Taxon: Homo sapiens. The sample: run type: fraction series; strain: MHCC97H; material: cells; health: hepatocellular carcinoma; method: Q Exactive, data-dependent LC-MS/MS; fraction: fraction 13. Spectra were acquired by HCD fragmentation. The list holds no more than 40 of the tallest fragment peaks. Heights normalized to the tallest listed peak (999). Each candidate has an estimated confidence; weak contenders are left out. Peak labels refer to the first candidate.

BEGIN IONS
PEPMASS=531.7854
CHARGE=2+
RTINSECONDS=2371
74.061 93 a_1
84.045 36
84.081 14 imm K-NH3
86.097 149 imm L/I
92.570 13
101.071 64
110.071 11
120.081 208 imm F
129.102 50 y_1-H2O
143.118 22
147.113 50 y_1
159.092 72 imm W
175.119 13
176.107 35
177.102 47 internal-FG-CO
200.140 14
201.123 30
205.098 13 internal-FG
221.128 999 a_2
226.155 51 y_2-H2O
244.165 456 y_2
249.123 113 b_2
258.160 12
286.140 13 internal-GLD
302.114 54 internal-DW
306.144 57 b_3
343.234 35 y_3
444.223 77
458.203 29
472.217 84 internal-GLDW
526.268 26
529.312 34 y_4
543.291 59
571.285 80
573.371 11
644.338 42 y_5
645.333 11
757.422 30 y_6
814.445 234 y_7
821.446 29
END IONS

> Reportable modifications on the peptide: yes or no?
No modification to report.

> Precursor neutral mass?
Computed: 1061.556 Da. Method: (m/z − 1.00728) × 2.

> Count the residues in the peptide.
The peptide has 9 residues.

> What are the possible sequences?
TFGLDWVPK
Reliability: very strong

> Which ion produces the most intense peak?
What appears at m/z 221.128 is a_2, namely the first 2 residues (TF), charge 1+, minus CO.

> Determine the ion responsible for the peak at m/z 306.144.
That's b_3 at m/z 306.144, in other words the first 3 residues (TFG), charge 1+.